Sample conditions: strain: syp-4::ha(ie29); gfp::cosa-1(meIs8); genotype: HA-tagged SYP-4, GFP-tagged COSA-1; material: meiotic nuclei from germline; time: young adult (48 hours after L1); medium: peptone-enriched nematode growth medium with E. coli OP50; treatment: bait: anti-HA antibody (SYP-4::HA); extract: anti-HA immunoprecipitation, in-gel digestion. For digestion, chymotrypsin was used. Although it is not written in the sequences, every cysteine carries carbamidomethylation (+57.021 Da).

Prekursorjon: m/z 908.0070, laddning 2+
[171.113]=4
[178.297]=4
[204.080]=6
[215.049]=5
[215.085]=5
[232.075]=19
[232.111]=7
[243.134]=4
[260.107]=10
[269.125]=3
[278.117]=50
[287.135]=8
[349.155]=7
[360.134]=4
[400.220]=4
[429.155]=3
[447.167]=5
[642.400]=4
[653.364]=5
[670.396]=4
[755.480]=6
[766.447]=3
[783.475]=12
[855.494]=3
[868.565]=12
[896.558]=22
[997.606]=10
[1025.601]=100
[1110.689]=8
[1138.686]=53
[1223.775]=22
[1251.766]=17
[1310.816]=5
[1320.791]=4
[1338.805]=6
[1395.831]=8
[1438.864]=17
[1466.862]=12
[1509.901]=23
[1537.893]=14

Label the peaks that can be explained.
278.117 [y2], 349.155 [y3], 171.113 [b2], 670.396 [b6], 783.475 [b7], 896.558 [b8], 1025.601 [b9], 1138.686 [b10], 1251.766 [b11], 1338.805 [b12], 1395.831 [b13], 1466.862 [b14], 1537.893 [b15], 260.107 [y2-18], 653.364 [b6-17], 766.447 [b7-17], 1320.791 [b12-18], 642.400 [a6], 755.480 [a7], 868.565 [a8], 997.606 [a9], 1110.689 [a10], 1223.775 [a11], 1438.864 [a14], 1509.901 [a15], 204.080 [int(AC-28)], 232.075 [int(AC)], 243.134 [int(EL)], 287.135 [int(SGAA)], 360.134 [int(GAAC)]

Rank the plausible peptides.
AVITRELIEIISGAACV
P(correct): 99%

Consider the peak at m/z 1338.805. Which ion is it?
Ion: b12. m/z: 1338.805. Corresponds to the first 12 residues (AVITRELIEIIS), charge 1+.

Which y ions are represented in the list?
y2 and y3.

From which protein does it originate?
F-ATPase gamma subunit (CELE_Y69A2AR.18, Q95XJ0), residues 283 to 299.